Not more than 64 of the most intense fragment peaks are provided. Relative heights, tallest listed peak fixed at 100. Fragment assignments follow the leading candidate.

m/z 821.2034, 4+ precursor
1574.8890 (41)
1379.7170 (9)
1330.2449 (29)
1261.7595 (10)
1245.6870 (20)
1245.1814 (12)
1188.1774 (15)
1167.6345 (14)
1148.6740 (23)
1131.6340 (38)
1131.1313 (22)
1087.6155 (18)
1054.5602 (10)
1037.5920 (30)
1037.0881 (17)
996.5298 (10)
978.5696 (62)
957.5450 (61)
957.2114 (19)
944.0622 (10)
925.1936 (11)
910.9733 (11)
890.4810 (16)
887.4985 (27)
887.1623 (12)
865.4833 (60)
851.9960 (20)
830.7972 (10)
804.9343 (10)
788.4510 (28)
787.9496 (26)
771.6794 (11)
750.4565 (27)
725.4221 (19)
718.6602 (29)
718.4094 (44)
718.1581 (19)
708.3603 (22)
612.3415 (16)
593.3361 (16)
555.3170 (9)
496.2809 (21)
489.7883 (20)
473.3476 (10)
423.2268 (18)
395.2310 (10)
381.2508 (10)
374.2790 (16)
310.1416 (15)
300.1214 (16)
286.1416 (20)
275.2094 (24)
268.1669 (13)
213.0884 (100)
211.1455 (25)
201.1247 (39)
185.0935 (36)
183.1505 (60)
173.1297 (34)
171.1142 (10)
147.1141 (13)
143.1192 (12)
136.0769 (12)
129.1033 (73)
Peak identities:
y1 +K: 147.1141
y2 +K: 275.2094
y3 +V: 374.2790
y4 +V: 473.3476
y6 +NY: 750.4565
y7 +D: 865.4833
y8 +I: 978.5696
y8^2: 489.7883
y10 +GI: 1148.6740
y11 +L: 1261.7595
y14 +PTD: 1574.8890
y14^2: 787.9496
y15^2 +K: 851.9960
y17^2 +AI: 944.0622
y19^2 +GE: 1037.0881
y20^2 +T: 1087.6155
y21^2 +S: 1131.1313
y23^2 +DL: 1245.1814
y25^2 +GL: 1330.2449
y25^3: 887.1623
y27^3 +PI: 957.2114
b2 +LS: 201.1247
y1-H2O: 129.1033
a2: 173.1297
int. IG-CO: 143.1192
int. IG: 171.1142
int. PI-CO: 183.1505
int. SP: 185.0935
int. PI: 211.1455
int. PD: 213.0884
int. PIG: 268.1669
int. GLD: 286.1416
int. SPD: 300.1214
int. PDP: 310.1416
int. PIGL: 381.2508
int. PDPI: 423.2268
int. PIGLD: 496.2809
int. PDPIGL: 593.3361
immonium Y: 136.0769
y14^2 iso1: 788.4510
y25^3 iso1: 887.4985
y27^3 iso1: 957.5450
y19^2 iso1: 1037.5920
y21^2 iso1: 1131.6340
y23^2 iso1: 1245.6870
Top candidate: LSPDPIGLDLSTGEAIKPTDLGIIDNYVVKK
Chance of being right: 99%
Other contenders: none
Chemical formula: C148H245N35O48
Calculated monoisotopic mass: 3280.7806 Da
Bond coverage: 19 of 30
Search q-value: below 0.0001

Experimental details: Sample: Trichoplusia ni. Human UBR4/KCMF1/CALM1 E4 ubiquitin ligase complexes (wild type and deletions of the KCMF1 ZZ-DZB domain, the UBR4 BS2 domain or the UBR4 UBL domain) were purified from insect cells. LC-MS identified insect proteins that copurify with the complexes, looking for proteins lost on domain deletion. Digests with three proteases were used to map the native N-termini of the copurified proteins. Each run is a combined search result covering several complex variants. Sample conditions: strain: High Five cells; material: purified recombinant human UBR4/KCMF1/CALM1 complex with copurified insect proteins; extract: HisTrap affinity and size-exclusion purification. The sample was digested using trypsin. Instrument = Orbitrap Exploris 480; fragmentation = HCD.